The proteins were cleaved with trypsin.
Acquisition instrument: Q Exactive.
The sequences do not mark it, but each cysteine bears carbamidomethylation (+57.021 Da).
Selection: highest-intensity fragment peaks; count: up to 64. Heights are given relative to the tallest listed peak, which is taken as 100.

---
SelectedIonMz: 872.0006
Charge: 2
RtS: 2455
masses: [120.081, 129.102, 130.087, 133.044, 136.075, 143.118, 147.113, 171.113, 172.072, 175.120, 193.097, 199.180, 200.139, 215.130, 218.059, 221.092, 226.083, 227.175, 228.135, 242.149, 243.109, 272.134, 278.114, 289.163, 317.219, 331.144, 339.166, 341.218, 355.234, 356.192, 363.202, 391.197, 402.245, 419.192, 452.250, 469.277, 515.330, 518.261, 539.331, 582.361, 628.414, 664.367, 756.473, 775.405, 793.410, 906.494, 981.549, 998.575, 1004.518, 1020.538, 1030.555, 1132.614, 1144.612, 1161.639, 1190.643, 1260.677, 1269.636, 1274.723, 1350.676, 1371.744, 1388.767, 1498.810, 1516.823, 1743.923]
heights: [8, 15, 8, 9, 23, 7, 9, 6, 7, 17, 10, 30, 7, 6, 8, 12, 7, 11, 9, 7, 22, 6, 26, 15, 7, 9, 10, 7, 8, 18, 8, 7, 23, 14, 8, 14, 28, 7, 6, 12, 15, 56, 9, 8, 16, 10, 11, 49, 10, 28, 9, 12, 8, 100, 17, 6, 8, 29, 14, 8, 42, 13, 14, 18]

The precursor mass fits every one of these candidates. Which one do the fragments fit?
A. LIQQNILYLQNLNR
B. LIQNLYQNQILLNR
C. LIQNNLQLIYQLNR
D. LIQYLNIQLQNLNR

B
Looking at matched b and y ions, we get 7 for A, 15 for B, 9 for C and 8 for D.

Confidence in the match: 99%
Matched peaks:
175.120,y1
289.163,y2
402.245,y3
515.330,y4
628.414,y5
756.473,y6
998.575,y8
1161.639,y9
1274.723,y10
1388.767,y11
1516.823,y12
227.175,b2
355.234,b3
469.277,b4
582.361,b5
272.134,y2-NH3
981.549,y8-NH3
1144.612,y9-NH3
1371.744,y11-NH3
452.250,b4-NH3
199.180,a2
200.139,NL-CO internal
228.135,NL internal
242.149,IQ internal
243.109,QN internal
341.218,LLN internal
356.192,IQN internal
391.197,NLY internal
136.075,imm. Y